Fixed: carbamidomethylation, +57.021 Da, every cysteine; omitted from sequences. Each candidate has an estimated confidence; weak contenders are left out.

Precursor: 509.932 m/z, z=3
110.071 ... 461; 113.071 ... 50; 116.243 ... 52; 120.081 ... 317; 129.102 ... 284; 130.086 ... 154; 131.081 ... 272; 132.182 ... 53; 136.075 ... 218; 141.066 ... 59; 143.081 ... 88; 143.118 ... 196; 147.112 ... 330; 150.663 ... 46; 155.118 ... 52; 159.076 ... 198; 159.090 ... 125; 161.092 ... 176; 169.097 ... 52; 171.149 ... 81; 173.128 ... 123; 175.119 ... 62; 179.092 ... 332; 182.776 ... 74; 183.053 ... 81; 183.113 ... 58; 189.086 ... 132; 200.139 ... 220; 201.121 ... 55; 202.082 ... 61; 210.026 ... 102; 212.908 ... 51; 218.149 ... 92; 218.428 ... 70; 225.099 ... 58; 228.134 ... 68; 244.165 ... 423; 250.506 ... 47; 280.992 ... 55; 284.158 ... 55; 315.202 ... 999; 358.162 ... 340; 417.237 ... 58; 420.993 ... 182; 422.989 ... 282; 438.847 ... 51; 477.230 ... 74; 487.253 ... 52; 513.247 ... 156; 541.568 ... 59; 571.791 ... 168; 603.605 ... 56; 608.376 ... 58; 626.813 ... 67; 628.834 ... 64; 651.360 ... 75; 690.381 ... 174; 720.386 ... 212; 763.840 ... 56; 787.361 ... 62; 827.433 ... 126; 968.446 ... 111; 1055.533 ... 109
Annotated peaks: 110.071 immonium H | 120.081 immonium F | 129.102 y(1)-H2O | 130.086 y(1)-NH3 | 131.081 a(2) | 141.066 b(2)-H2O | 147.112 y(1) | 159.076 b(2) | 200.139 y(2)-H2O | 201.121 y(2)-NH3 | 218.149 y(2) | 315.202 y(3) | 513.247 internal-DIHF | 571.791 y(10)^2 | 690.381 y(6) | 827.433 y(7) | 968.446 b(9)-NH3
First choice: ASNLSDIHFIDPAK (confident)
Modifications: none | Matched intensity: 46% | Bonds covered: 7 of 13 | Stretches of unproven order: A1-S2, N3-L4, S5-I7, F9-D11

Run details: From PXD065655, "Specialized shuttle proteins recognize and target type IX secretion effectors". The sample was obtained from Flavobacterium johnsoniae. The sample: strain: CJ1827 (streptomycin-resistant derivative of ATCC 17061); material: cell lysate; medium: Casitone Yeast Extract (CYE); extract: anti-GFP co-immunoprecipitation after DSSO cross-linking. Digestion: trypsin. The data come from Q Exactive Plus. Multiply charged fragments may be listed at their singly charged m/z, since the data were charge-deconvoluted.